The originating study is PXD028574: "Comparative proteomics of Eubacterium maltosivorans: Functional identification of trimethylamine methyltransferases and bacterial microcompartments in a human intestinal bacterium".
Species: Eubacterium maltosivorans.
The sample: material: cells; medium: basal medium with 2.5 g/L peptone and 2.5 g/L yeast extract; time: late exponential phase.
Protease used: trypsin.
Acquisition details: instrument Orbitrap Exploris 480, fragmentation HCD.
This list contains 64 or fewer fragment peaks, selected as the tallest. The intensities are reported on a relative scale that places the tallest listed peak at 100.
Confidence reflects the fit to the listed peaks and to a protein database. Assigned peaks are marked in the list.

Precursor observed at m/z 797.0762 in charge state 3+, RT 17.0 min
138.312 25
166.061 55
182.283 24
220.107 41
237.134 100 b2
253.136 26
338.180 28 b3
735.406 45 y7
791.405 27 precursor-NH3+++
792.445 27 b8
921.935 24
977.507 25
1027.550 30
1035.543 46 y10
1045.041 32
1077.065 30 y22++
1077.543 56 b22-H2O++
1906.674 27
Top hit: VHTVGNAIM(+15.99)SGTGIGDKPVTGYAK 60%
Precursor neutral mass: 2388.207 Da